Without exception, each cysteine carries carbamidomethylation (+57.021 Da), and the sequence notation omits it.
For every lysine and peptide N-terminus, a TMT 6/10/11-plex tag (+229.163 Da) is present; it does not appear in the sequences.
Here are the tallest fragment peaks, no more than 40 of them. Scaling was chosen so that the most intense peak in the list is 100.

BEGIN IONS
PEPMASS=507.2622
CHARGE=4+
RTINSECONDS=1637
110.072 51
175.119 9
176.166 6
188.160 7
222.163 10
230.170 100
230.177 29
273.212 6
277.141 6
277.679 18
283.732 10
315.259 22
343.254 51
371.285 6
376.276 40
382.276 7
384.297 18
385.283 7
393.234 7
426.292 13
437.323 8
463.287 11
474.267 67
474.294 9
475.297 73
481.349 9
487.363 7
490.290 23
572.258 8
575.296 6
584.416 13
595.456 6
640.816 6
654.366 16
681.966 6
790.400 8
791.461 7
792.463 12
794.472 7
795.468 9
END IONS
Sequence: IM(+15.99)QQMSDHRYDK (good, 90%) or IMQQM(+15.99)SDHRYDK (speculative, 5%)
The site of the modification is ambiguous.
Mods: oxidation on M2
Formula: C80[13C]8H142N22[15N]2O26S2
Theoretical neutral mass: 2025.0178 Da
Backbone bonds with an ion: 7 of 11
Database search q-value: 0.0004
Source protein: N(G),N(G)-dimethylarginine dimethylaminohydrolase 1 (DDAH1, O94760)
Location: 200-211
Taxon: Homo sapiens
Residues the ladder does not order: S6-D7, H8-R9, Y10-D11
Peaks accounted for, assuming the first:
whole tag: 230.170
y5++: 474.267
H immonium: 110.072
b1: 343.254
y1: 376.276
b2: 490.290
a1: 315.259
y3: 654.366
b2-CH4SO: 426.292
y4-H2O: 792.463
internal DHRY: 572.258
y7++: 575.296
y8++: 640.816

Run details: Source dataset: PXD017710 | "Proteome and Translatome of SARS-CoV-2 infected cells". The origin of the sample is Homo sapiens. Conditions of this sample: run type: fraction series; material: cells; fraction: 7. Digestion protease: trypsin. Fragmentation by HCD; spectra measured on Q Exactive HF.